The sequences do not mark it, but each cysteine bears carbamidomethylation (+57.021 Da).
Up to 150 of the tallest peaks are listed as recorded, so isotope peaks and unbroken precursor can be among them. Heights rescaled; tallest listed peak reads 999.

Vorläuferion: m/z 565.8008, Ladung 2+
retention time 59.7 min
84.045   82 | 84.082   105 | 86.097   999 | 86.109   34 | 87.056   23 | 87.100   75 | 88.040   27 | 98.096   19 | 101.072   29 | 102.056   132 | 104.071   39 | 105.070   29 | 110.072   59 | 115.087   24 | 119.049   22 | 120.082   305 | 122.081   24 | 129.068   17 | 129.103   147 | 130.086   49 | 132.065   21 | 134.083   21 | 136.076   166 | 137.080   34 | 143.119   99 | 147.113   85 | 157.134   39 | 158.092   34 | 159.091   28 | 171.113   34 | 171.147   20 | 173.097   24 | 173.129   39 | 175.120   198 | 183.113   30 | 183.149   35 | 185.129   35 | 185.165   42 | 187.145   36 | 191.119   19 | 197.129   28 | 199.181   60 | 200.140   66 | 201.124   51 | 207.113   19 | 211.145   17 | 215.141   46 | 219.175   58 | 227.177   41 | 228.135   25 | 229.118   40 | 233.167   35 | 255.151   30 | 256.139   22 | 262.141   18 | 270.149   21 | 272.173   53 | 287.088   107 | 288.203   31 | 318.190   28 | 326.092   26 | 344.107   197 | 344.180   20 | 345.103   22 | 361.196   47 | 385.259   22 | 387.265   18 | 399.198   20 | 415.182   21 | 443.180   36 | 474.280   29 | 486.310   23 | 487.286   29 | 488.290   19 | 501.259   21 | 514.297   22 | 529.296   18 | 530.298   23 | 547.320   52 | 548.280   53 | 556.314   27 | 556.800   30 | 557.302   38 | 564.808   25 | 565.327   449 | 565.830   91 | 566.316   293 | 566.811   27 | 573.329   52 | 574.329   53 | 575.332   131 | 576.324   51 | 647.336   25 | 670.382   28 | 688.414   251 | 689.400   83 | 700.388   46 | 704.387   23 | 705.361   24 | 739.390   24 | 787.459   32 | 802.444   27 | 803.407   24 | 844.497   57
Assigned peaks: 84.045 = imm E-H2O; 86.097 = imm L/I; 87.100 = imm L/I isotope; 102.056 = imm E; 158.092 = y1-NH3; 159.091 = imm W; 175.120 = y1; 287.088 = b2; 326.092 = b3-H2O; 344.107 = b3; 361.196 = y2; 415.182 = a4; 443.180 = b4; 474.280 = y3; 487.286 = y8^2+; 556.800 = parent-H2O^2+; 557.302 = parent-H2O^2+ isotope; 575.332 = y4; 688.414 = y5; 844.497 = y7
Best match: (fo)-EEGVLTLWR 85%; or something else 15%
Mods: formylation on the N-terminus | Calculated mass: 1129.5768 Da | Observed mass: 1129.587 Da

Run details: The sample material stems from Homo sapiens. Sample conditions: material: kidney biopsy, formalin-fixed paraffin-embedded; clinical group: focal segmental glomerulosclerosis (children). The peptides result from digestion with trypsin. Mass spectrometer: Q Exactive HF. Fragmentation method: HCD.